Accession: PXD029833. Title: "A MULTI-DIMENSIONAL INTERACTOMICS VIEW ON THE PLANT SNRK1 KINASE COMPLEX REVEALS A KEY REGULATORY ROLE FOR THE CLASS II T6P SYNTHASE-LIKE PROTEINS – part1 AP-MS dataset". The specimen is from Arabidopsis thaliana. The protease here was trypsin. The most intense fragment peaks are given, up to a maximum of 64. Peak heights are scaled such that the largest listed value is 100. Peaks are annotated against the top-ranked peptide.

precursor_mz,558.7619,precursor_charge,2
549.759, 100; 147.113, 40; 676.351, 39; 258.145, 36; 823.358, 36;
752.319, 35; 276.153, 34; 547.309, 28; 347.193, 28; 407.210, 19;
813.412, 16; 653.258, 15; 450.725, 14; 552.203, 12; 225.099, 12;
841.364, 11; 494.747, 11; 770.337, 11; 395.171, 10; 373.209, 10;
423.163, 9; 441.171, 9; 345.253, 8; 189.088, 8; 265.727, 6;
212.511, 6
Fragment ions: 147.113 y1 +K, 276.153 y2 +E, 347.193 y3 +A, 547.309 y5 +TV, 676.351 y6 +E, 813.412 y7 +H, 407.210 y7++, 450.725 y8++ +S, 441.171 b4, 770.337 b7 +ETV, 841.364 b8 +A, 258.145 y2-H2O, 423.163 b4-H2O, 552.203 b5-H2O, 653.258 b6-H2O, 752.319 b7-H2O, 823.358 b8-H2O, 189.088 a2, 549.759 p-H2O++, 225.099 int(SH)
ID: ESSHETVAEK
Estimated probability: 99%
Mods: none
Formula: C45H73N13O20
Precursor error: -0.2 ppm
Share of listed intensity explained: 91%
Backbone bonds with an ion: 7 of 9
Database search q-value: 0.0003
Order not fixed by the main ion series: E1-S2, T6-V7